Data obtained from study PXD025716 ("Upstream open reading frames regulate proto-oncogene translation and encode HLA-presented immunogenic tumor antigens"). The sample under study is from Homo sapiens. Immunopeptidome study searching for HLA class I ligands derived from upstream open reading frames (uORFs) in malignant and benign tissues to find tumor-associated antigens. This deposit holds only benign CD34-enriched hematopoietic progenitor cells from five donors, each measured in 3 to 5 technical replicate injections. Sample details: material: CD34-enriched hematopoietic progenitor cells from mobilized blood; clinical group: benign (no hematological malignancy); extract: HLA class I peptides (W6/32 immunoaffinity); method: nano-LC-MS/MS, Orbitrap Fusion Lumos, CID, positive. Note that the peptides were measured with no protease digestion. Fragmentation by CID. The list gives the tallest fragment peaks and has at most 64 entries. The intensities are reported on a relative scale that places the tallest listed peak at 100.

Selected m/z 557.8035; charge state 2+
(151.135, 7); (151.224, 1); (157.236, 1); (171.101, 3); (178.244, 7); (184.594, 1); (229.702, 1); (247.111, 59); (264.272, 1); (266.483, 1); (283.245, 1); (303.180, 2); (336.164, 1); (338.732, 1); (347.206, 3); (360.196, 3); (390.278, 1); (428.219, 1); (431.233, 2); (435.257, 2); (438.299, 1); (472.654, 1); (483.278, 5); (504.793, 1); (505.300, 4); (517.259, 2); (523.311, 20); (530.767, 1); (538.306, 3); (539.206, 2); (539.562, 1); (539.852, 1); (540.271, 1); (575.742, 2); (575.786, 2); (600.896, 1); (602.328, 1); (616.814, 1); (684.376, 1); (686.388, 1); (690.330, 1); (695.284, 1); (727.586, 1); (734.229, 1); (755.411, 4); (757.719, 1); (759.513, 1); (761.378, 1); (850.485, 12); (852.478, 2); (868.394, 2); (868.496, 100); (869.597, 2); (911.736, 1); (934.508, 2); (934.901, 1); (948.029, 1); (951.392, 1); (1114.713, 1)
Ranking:
#1 TPLLMQALPM (0.90)
Formula: C50H87N11O13S2; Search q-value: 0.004; Residues whose order the peaks leave open: T1-L4, M5-Q6, P9-M10
Labelled peaks:
  868.496 b8
  247.111 y2
  850.485 b8-H2O
  755.411 b7
  360.196 y3
  538.306 b5-H2O
  431.233 y4
  690.330 y6
  684.376 b6